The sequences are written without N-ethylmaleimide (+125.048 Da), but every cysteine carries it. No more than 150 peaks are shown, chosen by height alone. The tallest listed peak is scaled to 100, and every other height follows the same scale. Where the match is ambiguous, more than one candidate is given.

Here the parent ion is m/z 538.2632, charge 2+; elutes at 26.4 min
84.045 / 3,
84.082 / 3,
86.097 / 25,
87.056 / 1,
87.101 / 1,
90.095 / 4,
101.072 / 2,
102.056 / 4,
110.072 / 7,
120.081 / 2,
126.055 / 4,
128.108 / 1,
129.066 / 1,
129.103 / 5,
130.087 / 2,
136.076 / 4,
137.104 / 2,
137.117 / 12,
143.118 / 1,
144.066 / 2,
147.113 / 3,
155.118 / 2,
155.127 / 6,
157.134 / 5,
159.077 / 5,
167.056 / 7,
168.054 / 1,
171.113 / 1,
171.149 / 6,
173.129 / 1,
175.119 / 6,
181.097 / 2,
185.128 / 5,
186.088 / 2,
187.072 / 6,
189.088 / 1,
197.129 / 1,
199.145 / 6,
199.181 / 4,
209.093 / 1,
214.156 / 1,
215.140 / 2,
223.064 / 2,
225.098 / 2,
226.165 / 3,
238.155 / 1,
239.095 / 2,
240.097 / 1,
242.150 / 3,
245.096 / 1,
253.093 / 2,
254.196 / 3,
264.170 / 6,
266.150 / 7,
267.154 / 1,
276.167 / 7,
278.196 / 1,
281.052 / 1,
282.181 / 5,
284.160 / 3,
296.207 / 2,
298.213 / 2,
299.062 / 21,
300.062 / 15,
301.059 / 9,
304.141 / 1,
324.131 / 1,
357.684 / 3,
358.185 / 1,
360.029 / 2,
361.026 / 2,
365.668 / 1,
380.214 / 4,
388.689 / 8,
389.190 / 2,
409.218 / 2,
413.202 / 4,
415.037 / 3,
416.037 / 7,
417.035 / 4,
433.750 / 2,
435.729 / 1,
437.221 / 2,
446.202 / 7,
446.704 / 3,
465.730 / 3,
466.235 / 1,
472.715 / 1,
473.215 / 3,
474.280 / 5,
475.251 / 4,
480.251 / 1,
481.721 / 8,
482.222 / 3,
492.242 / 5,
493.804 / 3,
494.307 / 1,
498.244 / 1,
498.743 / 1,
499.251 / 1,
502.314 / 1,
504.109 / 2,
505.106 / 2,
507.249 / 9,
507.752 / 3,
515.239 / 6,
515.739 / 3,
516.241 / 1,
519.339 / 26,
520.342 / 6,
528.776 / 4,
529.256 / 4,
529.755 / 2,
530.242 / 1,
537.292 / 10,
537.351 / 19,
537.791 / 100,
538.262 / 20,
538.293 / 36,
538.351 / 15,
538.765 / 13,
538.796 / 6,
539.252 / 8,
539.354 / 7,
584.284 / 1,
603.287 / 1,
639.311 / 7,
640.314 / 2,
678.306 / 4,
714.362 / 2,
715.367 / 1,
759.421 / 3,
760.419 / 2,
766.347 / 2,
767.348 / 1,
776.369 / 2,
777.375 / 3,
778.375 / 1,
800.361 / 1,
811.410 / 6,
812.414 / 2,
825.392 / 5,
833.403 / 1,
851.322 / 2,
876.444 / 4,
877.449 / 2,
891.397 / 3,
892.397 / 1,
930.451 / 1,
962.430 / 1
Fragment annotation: y1 +R 175.119; y2 +T 276.167; y4 +SE 492.242; y5 +F 639.311; y6 +H 776.369; y6^2 388.689; y7 +D 891.397; y7^2 446.202; y8 +A 962.430; y8^2 481.721; b2 +IA 185.128; b5 +DHF 584.284; b7 +SE 800.361; y8-H2O^2 472.715; a2 157.134; precursor-H2O^2 529.256; precursor^2 538.262; int(ADH) 324.131; imm E-H2O 84.045; imm L/I 86.097; imm E 102.056; imm H 110.072; imm F 120.081; imm L/I 13C 87.101; y6^2 13C 389.190; y7^2 13C 446.704; y8^2 13C 482.222; precursor-H2O^2 13C 529.755; precursor^2 13C 538.765; y5 13C 640.314; y7 13C 892.397
Best candidate: IADHFSETR, probability 99%
Monoisotopic mass: 1074.5094 Da
Error: +2.3 ppm
Share of listed intensity explained: 22%
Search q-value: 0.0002
Source protein: Fe2OG dioxygenase domain-containing protein (Alkbh8, Q9W232)
Species: Drosophila melanogaster
Measured neutral mass: 1074.512 Da

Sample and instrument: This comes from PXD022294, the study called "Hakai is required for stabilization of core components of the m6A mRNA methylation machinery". Source species: Drosophila melanogaster. Conditions of this sample: strain: S2R+; material: cells; silac mix: Hakai knockdown (heavy) vs lacZ control knockdown (light), forward. Peptides were produced with trypsin as the protease. Run on Q Exactive Plus, fragmented with HCD.